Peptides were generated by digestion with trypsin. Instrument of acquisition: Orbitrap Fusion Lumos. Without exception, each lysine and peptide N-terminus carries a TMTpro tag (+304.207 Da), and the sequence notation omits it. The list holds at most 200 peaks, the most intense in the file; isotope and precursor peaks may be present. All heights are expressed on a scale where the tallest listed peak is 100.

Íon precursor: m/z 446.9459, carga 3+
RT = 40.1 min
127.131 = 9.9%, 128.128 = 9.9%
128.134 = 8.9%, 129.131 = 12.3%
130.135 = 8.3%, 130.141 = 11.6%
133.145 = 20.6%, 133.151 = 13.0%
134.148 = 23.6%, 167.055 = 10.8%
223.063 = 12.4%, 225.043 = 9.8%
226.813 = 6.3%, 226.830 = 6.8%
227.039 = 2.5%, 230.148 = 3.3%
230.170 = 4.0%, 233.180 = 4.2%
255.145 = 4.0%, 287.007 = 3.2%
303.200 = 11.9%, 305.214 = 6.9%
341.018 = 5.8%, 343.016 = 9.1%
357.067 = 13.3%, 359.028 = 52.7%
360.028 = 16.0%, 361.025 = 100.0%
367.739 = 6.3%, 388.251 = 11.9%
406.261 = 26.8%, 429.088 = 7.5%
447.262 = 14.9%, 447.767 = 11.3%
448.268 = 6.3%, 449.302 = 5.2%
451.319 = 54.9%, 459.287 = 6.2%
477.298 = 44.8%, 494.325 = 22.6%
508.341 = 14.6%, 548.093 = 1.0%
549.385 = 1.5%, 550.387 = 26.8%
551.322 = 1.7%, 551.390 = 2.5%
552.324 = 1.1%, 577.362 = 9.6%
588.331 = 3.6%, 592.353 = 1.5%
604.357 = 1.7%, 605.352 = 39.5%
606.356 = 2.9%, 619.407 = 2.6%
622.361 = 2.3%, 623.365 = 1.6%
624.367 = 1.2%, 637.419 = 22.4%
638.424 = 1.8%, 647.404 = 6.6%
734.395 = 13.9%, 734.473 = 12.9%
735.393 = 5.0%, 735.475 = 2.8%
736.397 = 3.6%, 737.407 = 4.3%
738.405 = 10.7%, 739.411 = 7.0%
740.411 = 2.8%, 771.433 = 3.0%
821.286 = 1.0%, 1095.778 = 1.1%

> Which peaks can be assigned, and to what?
451.319 y1
477.298 b2
605.352 b3
550.387 y2
406.261 b1
134.148 reporter ion
637.419 y3
133.145 reporter ion
133.151 reporter ion
734.473 y4
129.131 reporter ion
130.141 reporter ion
128.128 reporter ion
127.131 reporter ion
577.362 a3
128.134 reporter ion
130.135 reporter ion
305.214 whole tag
367.739 y4++
459.287 b2-H2O
449.302 a2
588.331 b3-NH3
771.433 b5-H2O
606.356 b3 13C
735.475 y4 13C
619.407 y3-H2O
551.390 y2 13C
638.424 y3 13C

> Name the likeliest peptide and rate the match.
TAQPSVK (high)

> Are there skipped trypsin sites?
None were missed.

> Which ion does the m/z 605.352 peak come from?
The ion b3 accounts for m/z 605.352: the first 3 residues (TAQ), charge 1+.